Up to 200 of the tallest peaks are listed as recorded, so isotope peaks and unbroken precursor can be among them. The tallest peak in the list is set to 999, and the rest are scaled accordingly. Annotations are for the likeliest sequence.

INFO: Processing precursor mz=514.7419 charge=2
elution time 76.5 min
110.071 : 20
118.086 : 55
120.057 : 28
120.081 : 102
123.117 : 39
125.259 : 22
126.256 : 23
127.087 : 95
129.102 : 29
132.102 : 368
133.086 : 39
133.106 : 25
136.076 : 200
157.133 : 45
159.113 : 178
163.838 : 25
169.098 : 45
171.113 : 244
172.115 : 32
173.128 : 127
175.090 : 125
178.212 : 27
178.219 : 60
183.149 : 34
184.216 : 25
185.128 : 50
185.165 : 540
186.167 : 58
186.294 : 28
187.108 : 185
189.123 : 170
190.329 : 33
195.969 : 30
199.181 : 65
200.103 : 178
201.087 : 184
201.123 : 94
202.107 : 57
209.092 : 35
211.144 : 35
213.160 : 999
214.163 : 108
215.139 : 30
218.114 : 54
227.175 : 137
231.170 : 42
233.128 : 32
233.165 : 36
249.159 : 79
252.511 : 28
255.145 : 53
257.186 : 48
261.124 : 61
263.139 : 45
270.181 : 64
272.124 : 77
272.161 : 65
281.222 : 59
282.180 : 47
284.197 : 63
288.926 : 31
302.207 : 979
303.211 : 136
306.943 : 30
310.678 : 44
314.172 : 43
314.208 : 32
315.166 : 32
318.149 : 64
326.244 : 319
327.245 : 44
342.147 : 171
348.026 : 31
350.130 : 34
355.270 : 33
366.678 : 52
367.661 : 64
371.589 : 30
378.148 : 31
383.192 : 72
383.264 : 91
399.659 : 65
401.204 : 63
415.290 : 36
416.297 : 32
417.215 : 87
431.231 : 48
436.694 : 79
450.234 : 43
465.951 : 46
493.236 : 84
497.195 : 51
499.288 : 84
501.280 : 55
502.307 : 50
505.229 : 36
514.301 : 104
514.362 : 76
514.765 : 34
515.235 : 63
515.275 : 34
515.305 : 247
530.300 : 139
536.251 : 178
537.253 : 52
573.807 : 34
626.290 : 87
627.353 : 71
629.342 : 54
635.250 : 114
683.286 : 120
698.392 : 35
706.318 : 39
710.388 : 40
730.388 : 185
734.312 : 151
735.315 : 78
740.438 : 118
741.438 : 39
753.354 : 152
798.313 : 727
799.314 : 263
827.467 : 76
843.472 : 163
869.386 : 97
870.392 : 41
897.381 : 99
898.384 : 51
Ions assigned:
120.081: imm(F)
132.102: y1
133.106: y1 iso1
136.076: imm(Y)
213.160: y2-H2O
214.163: y2-H2O iso1
231.170: y2
233.128: a2
261.124: b2
493.236: y4
536.251: b5
537.253: b5 iso1
683.286: b6
734.312: b7-CH4SO
735.315: b7-CH4SO iso1
798.313: b7
799.314: b7 iso1
869.386: a8
870.392: a8 iso1
897.381: b8
898.384: b8 iso1
Best hit: YPAGFM(ox)DVI (almost certain, 99%)
Modifications: oxidation on M6
Calculated monoisotopic mass: 1027.4685 Da
Backbone bonds with an ion: 5 of 8
Measured neutral mass: 1027.469 Da
Stretches of unproven order: Y1-P2, A3-F5
Probably mixed in: SVITQVFHV/2 at m/z 515.29, with y1 118.086, b2 187.108, y2 255.145, y4 501.280, y5 629.342, y6 730.388, y7 843.472

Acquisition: The sample was obtained from Homo sapiens. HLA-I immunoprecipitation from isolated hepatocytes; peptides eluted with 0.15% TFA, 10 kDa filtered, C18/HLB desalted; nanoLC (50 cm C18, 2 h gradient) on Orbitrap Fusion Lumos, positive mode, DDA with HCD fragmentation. Sample details: extract: HLA-I bound peptides (immunoprecipitation). No protease was added before measurement. MS2 spectra: HCD, acquired on Orbitrap Fusion Lumos.